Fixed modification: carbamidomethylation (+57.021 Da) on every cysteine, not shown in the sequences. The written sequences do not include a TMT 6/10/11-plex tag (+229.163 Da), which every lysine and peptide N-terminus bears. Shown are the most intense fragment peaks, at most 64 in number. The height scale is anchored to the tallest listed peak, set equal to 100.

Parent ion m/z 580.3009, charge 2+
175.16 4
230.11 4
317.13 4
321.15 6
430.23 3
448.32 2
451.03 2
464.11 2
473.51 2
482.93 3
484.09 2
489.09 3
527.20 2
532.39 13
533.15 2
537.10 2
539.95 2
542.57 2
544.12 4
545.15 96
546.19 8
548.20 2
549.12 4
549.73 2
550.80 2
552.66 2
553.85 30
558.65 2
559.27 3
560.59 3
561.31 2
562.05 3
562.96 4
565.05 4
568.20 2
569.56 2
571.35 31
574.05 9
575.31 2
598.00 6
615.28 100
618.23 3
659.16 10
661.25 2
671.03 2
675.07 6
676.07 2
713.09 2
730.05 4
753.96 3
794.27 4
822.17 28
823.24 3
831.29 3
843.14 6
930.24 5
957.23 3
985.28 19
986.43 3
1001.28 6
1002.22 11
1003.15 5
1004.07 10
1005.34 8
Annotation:
615.28 → y4
730.05 → y5 +D
843.14 → y6 +I
317.13 → b1 +S
430.23 → b2 +I
545.15 → b3 +D
659.16 → b4 +N
822.17 → b5 +Y
985.28 → b6 +Y
713.09 → y5-NH3
794.27 → a5
571.35 → precursor-H2O 2+
546.19 → b3 13C
823.24 → b5 13C
986.43 → b6 13C
Top candidate: SIDNYYR
Est. probability: 0.99
Mods: only the fixed ones
Elemental formula: C49[13C]4H79N12[15N]O16
Precursor mass error: +0.0 ppm
Intensity explained: 60%
Bond coverage: 6 of 6
Order taken from the database: none

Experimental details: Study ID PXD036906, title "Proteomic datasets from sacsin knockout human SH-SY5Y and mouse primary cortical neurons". The sample analysed here came from Mus musculus. Digest: trypsin. Dissociation method: CID. Low-resolution MS/MS; allow 0.5 m/z on fragment masses.